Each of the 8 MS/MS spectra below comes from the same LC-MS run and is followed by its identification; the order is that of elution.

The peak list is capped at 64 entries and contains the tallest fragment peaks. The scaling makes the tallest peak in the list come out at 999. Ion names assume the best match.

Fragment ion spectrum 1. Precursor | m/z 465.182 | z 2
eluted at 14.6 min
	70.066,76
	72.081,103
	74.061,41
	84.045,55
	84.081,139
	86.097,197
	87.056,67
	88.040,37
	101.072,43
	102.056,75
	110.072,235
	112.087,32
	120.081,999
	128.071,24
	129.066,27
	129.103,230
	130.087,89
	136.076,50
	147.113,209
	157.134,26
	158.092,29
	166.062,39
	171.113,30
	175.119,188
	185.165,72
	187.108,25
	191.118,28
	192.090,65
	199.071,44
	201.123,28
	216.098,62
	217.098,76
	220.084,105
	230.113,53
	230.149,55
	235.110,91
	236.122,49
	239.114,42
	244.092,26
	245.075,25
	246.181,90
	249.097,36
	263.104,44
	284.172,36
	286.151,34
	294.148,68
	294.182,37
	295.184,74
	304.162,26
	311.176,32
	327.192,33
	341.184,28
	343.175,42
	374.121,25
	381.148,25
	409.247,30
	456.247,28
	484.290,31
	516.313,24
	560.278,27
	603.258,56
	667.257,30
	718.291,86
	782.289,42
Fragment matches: 147.113 [y1 +K] | 294.148 [y2 +M(ox)] | 667.257 [y5 +DEE] | 782.289 [y6 +D] | 263.104 [b2 +FD] | 129.103 [y1-H2O] | 130.087 [y1-NH3] | 230.149 [y2-CH4SO] | 603.258 [y5-CH4SO] | 718.291 [y6-CH4SO] | 235.110 [a2] | 374.121 [internal DEE] | 84.045 [immonium E-H2O] | 84.081 [immonium K-NH3] | 88.040 [immonium D] | 102.056 [immonium E] | 120.081 [immonium F]
Best candidate: FDDEEM(ox)K, probability 95%
Intensity explained: 48%

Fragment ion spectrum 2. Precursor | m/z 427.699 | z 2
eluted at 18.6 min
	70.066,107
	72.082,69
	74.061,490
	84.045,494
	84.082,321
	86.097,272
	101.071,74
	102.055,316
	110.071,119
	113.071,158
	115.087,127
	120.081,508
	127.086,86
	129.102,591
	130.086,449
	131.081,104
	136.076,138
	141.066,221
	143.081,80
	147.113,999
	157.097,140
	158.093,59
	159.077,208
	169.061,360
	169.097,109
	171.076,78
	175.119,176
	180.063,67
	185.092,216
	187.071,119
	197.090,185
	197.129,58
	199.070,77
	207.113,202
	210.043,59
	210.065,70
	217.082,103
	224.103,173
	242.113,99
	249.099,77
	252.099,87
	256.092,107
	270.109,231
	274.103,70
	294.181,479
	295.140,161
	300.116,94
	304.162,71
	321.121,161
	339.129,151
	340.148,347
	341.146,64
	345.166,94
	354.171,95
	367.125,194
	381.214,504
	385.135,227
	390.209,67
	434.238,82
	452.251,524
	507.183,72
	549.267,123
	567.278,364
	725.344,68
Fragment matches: 147.113 [y1 +K] | 294.181 [y2 +F] | 381.214 [y3 +S] | 452.251 [y4 +A] | 567.278 [y5 +D] | 725.344 [y7 +GT] | 187.071 [b2 +EG] | 129.102 [y1-H2O] | 130.086 [y1-NH3] | 434.238 [y4-H2O] | 549.267 [y5-H2O] | 354.171 [y7-H2O++] | 169.061 [b2-H2O] | 270.109 [b3-H2O] | 385.135 [b4-H2O] | 102.055 [a1] | 159.077 [a2] | 199.070 [internal TD-H2O] | 217.082 [internal TD] | 256.092 [internal GTD-H2O] | 274.103 [internal GTD] | 74.061 [immonium T] | 84.045 [immonium E-H2O] | 84.082 [immonium K-NH3] | 120.081 [immonium F]
Best candidate: EGTDASFK, probability 99%
Intensity explained: 62%

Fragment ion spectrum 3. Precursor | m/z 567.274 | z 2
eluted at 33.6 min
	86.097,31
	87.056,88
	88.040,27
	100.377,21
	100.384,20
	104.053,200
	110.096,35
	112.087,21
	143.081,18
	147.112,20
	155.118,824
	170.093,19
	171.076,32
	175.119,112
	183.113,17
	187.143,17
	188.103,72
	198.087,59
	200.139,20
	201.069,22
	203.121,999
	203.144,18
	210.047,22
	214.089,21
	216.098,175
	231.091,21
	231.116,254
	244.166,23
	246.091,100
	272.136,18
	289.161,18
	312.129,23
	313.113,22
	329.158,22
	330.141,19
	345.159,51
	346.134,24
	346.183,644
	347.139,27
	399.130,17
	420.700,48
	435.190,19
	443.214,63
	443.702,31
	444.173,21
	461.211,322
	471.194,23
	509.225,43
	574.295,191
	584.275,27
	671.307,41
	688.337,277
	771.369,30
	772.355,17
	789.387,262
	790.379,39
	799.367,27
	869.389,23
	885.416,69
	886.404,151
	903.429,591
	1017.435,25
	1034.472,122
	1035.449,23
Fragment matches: 175.119 [y1 +R] | 289.161 [y2 +N] | 346.183 [y3 +G] | 461.211 [y4 +D] | 574.295 [y5 +I] | 688.337 [y6 +N] | 789.387 [y7 +T] | 903.429 [y8 +N] | 1034.472 [y9 +M] | 231.116 [b2 +VM] | 345.159 [b3 +N] | 272.136 [y2-NH3] | 329.158 [y3-NH3] | 671.307 [y6-NH3] | 771.369 [y7-H2O] | 772.355 [y7-NH3] | 885.416 [y8-H2O] | 886.404 [y8-NH3] | 443.214 [y8-H2O++] | 443.702 [y8-NH3++] | 1017.435 [y9-NH3] | 509.225 [y9-NH3++] | 203.121 [a2] | 188.103 [internal NT-CO] | 198.087 [internal NT-H2O] | 216.098 [internal NT] | 246.091 [internal MN] | 312.129 [internal NTN-H2O] | 330.141 [internal NTN] | 347.139 [internal MNT] | 86.097 [immonium L/I] | 87.056 [immonium N] | 88.040 [immonium D] | 104.053 [immonium M] | 112.087 [immonium R-NH3]
Best candidate: VMNTNIDGNR, probability 99%
Intensity explained: 78%

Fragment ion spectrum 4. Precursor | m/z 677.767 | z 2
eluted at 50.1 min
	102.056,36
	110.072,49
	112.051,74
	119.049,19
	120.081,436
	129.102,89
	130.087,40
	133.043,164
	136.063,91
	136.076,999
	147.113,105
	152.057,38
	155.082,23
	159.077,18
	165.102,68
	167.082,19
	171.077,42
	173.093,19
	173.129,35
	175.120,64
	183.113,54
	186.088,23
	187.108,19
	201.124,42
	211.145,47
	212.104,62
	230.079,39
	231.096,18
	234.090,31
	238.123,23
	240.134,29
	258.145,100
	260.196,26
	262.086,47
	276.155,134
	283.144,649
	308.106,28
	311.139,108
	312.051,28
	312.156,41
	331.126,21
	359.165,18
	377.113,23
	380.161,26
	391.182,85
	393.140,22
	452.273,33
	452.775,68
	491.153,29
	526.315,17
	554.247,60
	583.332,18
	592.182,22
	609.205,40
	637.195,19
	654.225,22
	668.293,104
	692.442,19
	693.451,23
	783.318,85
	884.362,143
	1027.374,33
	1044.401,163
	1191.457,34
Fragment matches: 147.113 [y1 +K] | 276.155 [y2 +E] | 391.182 [y3 +D] | 554.247 [y4 +Y] | 668.293 [y5 +N] | 783.318 [y6 +D] | 884.362 [y7 +T] | 1044.401 [y8 +C(cam)] | 1191.457 [y9 +F] | 311.139 [b2 +YF] | 129.102 [y1-H2O] | 130.087 [y1-NH3] | 258.145 [y2-H2O] | 1027.374 [y8-NH3] | 283.144 [a2] | 230.079 [internal DN] | 234.090 [internal C(cam)T-CO] | 262.086 [internal C(cam)T] | 308.106 [internal FC(cam)] | 331.126 [internal TDN] | 377.113 [internal C(cam)TD] | 393.140 [internal DNY] | 491.153 [internal C(cam)TDN] | 102.056 [immonium E] | 120.081 [immonium F] | 133.043 [immonium C(cam)] | 136.076 [immonium Y]
Best candidate: YFC(cam)TDNYDEK, probability 99%
Intensity explained: 75%

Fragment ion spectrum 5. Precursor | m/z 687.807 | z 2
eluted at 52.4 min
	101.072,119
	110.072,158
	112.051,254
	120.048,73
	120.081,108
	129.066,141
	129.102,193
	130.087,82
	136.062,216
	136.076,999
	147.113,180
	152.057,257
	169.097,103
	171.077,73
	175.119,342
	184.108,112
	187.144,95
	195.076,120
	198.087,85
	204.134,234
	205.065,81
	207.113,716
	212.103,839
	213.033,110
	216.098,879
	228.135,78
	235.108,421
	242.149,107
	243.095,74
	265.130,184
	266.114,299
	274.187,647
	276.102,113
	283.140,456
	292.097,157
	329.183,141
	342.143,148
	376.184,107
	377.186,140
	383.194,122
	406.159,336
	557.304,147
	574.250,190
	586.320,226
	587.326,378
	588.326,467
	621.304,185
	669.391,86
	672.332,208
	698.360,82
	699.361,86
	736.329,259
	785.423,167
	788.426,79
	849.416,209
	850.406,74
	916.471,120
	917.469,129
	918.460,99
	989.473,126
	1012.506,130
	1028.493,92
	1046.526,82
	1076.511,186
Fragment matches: 175.119 [y1 +R] | 274.187 [y2 +V] | 621.304 [y5 +AM(ox)E] | 736.329 [y6 +D] | 849.416 [y7 +L] | 235.108 [b2 +YA] | 557.304 [y5-CH4SO] | 672.332 [y6-CH4SO] | 989.473 [y9-CH4SO] | 1076.511 [y10-CH4SO] | 207.113 [a2] | 198.087 [internal ASG-H2O] | 216.098 [internal ASG] | 292.097 [internal SGM(ox)] | 136.076 [immonium Y]
Best candidate: YASGM(ox)LDAM(ox)EVR, probability 99%
Intensity explained: 40%

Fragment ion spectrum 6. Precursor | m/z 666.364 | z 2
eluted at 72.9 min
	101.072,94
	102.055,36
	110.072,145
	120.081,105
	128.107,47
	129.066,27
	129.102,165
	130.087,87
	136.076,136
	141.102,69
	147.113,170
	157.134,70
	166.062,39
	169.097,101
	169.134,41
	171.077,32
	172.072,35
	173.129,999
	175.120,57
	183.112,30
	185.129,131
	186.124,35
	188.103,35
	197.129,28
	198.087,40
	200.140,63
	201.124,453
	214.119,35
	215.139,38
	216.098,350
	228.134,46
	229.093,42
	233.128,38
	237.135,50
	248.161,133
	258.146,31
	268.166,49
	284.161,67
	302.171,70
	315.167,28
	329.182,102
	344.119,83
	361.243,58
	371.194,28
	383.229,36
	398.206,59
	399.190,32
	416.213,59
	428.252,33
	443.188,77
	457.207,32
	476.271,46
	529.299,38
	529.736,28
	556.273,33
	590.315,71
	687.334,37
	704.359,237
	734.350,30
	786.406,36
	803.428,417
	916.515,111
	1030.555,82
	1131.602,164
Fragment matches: 147.113 [y1 +K] | 248.161 [y2 +T] | 361.243 [y3 +I] | 476.271 [y4 +D] | 590.315 [y5 +N] | 704.359 [y6 +N] | 803.428 [y7 +V] | 916.515 [y8 +I] | 1030.555 [y9 +N] | 1131.602 [y10 +T] | 201.124 [b2 +TV] | 302.171 [b3 +T] | 416.213 [b4 +N] | 529.299 [b5 +I] | 129.102 [y1-H2O] | 130.087 [y1-NH3] | 687.334 [y6-NH3] | 786.406 [y7-NH3] | 183.112 [b2-H2O] | 284.161 [b3-H2O] | 398.206 [b4-H2O] | 399.190 [b4-NH3] | 173.129 [a2] | 186.124 [internal VN-CO] | 188.103 [internal TN-CO] | 197.129 [internal IT-H2O] | 198.087 [internal TN-H2O] | 200.140 [internal NI-CO] | 214.119 [internal VN] | 215.139 [internal IT] | 216.098 [internal TN] | 228.134 [internal NI] | 229.093 [internal NN] | 315.167 [internal VTN] | 329.182 [internal TNI] | 344.119 [internal NND] | 428.252 [internal VTNI] | 443.188 [internal VNND] | 457.207 [internal NNDI]
Best candidate: TVTNIVNNDITK, probability 99%
Intensity explained: 76%

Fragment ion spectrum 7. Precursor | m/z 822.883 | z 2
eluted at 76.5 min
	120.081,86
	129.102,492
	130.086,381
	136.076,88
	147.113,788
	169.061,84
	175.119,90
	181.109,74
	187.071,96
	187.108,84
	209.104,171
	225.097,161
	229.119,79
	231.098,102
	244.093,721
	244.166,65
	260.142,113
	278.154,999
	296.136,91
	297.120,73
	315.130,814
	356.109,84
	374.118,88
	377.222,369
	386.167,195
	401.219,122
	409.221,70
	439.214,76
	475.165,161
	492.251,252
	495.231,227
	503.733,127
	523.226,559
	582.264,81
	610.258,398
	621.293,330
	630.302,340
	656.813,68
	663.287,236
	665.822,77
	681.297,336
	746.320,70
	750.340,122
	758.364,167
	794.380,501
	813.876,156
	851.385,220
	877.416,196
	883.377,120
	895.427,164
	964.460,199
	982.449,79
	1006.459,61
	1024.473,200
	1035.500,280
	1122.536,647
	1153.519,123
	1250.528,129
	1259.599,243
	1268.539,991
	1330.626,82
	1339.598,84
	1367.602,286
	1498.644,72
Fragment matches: 147.113 [y1 +K] | 278.154 [y2 +M] | 377.222 [y3 +V] | 492.251 [y4 +D] | 621.293 [y5 +E] | 750.340 [y6 +E] | 851.385 [y7 +T] | 964.460 [y8 +L] | 1035.500 [y9 +A] | 1122.536 [y10 +S] | 1259.599 [y11 +H] | 630.302 [y11++] | 1330.626 [y12 +A] | 665.822 [y12++] | 758.364 [y15++ +GGA] | 187.071 [b2 +(ac)-SG] | 244.093 [b3 +G] | 315.130 [b4 +A] | 386.167 [b5 +A] | 523.226 [b6 +H] | 610.258 [b7 +S] | 681.297 [b8 +A] | 794.380 [b9 +L] | 895.427 [b10 +T] | 1024.473 [b11 +E] | 1153.519 [b12 +E] | 1268.539 [b13 +D] | 1367.602 [b14 +V] | 1498.644 [b15 +M] | 129.102 [y1-H2O] | 130.086 [y1-NH3] | 260.142 [y2-H2O] | 656.813 [y12-H2O++] | 169.061 [b2-H2O] | 297.120 [b4-H2O] | 663.287 [b8-H2O] | 877.416 [b10-H2O] | 439.214 [b10-H2O++] | 1006.459 [b11-H2O] | 503.733 [b11-H2O++] | 1250.528 [b13-H2O] | 495.231 [a6] | 582.264 [a7] | 813.876 [prec-H2O++] | 181.109 [internal AH-CO] | 209.104 [internal AH] | 225.097 [internal HS] | 231.098 [internal TE] | 296.136 [internal AHS] | 356.109 [internal EED-H2O] | 374.118 [internal EED] | 409.221 [internal HSAL] | 475.165 [internal TEED]
Best candidate: (ac)-SGGAAHSALTEEDVMK, probability 99%
Intensity explained: 94%

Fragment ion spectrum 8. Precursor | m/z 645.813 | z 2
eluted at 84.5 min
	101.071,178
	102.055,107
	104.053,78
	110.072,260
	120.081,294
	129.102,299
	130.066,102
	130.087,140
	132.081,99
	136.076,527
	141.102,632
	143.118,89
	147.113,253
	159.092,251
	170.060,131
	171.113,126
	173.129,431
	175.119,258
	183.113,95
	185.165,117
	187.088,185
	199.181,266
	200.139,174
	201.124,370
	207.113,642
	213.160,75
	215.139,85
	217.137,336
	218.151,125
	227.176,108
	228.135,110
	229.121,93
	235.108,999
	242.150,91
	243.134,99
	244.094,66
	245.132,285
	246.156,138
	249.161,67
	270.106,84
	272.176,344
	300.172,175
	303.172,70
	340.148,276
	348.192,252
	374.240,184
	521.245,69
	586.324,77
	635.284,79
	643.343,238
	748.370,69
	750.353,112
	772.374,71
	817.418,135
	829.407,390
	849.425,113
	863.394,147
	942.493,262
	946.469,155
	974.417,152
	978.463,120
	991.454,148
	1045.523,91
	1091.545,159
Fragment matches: 147.113 [y1 +K] | 521.245 [y4 +NME] | 635.284 [y5 +N] | 748.370 [y6 +I] | 863.394 [y7 +D] | 991.454 [y8 +Q] | 300.172 [b2 +LW] | 129.102 [y1-H2O] | 130.087 [y1-NH3] | 974.417 [y8-NH3] | 272.176 [a2] | 101.071 [immonium Q] | 102.055 [immonium E] | 104.053 [immonium M] | 159.092 [immonium W]
Best candidate: LWQDINNMEK, probability 90%
Intensity explained: 20%

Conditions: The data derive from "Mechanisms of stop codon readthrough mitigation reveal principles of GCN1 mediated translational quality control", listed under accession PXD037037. Species in the dataset: Caenorhabditis elegans and Homo sapiens. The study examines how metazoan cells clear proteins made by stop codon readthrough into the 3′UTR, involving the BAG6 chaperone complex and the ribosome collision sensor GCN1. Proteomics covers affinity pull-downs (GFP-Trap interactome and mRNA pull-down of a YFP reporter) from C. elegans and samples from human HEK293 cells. The peptides result from digestion with trypsin. Precursors were fragmented using HCD; instrument: Q Exactive HF.